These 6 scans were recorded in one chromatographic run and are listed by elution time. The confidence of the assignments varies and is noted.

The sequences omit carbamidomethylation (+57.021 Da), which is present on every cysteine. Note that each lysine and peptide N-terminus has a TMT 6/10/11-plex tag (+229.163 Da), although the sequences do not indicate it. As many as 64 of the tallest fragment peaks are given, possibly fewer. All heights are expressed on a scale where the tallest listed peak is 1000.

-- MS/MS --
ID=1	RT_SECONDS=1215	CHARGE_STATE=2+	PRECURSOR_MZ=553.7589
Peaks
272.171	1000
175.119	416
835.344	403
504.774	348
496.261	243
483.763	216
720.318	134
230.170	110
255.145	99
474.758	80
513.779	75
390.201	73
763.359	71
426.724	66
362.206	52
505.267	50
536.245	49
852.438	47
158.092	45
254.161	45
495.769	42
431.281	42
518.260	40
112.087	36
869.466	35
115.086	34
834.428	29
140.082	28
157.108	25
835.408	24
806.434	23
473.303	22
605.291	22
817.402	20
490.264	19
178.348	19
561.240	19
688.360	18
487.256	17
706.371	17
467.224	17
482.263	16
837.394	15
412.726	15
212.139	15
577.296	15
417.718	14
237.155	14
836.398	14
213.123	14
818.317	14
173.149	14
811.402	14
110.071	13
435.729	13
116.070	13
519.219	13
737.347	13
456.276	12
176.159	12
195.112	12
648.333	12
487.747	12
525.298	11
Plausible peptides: {"CQSDDPR": "85%", "something unlisted": "15%"}
Ion assignments:
112.087 immonium R-NH3
157.108 y1-H2O
158.092 y1-NH3
175.119 y1
230.170 whole tag
254.161 y2-H2O
255.145 y2-NH3
272.171 y2
362.206 a1
390.201 b1
490.264 a2
518.260 b2
577.296 a3
605.291 b3
720.318 b4
818.317 b5-NH3
835.344 b5

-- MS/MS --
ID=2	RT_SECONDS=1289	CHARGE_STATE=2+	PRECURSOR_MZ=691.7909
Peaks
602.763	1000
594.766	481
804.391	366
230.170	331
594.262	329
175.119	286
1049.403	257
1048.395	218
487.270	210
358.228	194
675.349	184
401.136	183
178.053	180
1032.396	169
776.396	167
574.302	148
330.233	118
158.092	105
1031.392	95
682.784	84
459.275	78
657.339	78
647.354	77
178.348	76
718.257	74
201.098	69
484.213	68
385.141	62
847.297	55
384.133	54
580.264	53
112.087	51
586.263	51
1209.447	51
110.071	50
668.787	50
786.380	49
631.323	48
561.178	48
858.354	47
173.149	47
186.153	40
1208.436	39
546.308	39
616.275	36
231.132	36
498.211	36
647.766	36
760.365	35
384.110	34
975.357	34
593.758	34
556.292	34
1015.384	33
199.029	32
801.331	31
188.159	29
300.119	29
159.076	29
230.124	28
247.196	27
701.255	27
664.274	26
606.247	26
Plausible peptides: no reliable match

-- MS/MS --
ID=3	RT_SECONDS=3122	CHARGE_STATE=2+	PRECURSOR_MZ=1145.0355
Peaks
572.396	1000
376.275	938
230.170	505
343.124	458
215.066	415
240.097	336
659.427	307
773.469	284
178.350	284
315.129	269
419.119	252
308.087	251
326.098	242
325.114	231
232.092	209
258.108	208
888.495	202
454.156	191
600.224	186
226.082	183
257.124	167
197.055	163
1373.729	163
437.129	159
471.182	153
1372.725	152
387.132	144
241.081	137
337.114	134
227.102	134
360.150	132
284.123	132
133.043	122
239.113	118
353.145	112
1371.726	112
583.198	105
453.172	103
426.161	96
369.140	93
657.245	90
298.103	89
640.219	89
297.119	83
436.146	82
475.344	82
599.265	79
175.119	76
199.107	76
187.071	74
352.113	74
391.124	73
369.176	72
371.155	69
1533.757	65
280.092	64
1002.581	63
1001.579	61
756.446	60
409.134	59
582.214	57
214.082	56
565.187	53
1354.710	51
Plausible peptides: unidentified

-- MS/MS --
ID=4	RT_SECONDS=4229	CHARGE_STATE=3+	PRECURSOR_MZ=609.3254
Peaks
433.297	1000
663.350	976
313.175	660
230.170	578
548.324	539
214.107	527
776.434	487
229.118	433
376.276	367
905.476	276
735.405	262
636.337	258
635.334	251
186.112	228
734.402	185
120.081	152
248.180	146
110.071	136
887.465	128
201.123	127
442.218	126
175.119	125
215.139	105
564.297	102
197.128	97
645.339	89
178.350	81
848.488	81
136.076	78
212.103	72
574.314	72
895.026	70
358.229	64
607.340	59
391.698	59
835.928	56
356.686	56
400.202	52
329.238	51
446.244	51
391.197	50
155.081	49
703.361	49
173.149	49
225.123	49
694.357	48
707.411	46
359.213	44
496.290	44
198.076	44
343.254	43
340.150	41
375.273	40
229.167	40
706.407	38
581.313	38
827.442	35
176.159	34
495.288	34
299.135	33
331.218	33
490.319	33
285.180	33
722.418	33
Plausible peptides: unknown

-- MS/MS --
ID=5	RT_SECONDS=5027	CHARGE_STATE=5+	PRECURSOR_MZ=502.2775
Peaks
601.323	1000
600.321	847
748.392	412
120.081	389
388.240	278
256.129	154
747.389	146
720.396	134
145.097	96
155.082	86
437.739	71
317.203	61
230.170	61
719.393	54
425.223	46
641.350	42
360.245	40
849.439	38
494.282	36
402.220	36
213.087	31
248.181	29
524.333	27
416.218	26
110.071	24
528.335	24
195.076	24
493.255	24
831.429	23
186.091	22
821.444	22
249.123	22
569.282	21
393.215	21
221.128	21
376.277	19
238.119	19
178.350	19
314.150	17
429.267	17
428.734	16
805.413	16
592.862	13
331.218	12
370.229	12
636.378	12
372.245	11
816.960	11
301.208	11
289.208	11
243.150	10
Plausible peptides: none found

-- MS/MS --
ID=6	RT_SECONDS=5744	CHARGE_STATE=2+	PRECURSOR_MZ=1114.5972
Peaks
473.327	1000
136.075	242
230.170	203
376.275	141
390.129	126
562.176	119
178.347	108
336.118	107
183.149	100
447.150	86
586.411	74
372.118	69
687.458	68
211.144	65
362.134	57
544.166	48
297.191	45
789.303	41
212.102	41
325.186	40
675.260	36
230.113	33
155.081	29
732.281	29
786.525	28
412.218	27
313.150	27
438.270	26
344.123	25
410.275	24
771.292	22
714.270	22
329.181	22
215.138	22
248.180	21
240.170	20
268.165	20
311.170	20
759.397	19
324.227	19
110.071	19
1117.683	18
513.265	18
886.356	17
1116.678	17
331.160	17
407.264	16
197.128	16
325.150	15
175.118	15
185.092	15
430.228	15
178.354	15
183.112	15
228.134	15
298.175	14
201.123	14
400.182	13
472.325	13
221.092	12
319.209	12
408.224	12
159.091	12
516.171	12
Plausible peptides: no peptide assigned

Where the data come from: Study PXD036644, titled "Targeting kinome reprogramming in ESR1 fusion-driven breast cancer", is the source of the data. The study covers Homo sapiens and Mus musculus. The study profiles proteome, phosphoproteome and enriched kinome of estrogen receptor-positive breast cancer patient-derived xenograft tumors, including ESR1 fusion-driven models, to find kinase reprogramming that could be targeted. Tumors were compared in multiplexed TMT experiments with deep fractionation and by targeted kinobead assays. Sample conditions: material: patient-derived xenograft tumor; clinical group: ER-positive breast cancer; fraction: 04. Digestion enzyme: trypsin. Fragmentation by HCD; spectra measured on LTQ Orbitrap.